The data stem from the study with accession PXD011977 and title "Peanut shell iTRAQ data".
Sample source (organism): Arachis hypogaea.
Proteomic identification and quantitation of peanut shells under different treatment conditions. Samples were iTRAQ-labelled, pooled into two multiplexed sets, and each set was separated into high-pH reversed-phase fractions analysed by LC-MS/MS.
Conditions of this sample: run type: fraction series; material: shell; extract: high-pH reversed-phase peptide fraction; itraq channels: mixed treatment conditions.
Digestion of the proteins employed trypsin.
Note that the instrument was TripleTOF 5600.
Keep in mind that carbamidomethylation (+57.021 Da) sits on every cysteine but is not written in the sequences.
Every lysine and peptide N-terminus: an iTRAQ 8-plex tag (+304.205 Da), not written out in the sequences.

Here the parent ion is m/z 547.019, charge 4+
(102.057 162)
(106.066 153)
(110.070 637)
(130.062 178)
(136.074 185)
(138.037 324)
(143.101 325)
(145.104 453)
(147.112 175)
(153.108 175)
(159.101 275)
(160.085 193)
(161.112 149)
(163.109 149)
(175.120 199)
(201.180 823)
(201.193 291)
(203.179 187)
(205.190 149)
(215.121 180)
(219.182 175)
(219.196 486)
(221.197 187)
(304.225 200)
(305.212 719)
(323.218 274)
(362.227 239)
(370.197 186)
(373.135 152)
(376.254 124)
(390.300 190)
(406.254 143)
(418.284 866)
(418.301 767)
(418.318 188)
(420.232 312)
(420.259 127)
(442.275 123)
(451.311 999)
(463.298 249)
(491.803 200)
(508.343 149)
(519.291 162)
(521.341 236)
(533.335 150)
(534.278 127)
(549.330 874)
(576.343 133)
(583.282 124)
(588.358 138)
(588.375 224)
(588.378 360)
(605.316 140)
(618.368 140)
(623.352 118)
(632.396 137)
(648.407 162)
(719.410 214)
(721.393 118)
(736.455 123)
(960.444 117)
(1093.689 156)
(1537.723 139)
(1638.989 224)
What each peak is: Imm-H at 110.070 | tag ion at 305.212 | internal GGEE at 373.135 | a(1) at 390.300 | b(1) at 418.301 | y(1) at 451.311 | a(2) at 521.341 | b(2) at 549.330 | y(2) at 588.378 | b(3) at 648.407 | y(3) at 719.410 | y(11) at 1537.723
Possible sequences:
- LMVGGEEESETMHK - good, 90%
Molecular formula: C78[13C]14H153N23[15N]2O31S2
Monoisotopic mass: 2184.1016 Da
Share of listed intensity explained: 33%
Bond coverage: 6 of 13
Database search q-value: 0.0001
Observed mass: 2184.047 Da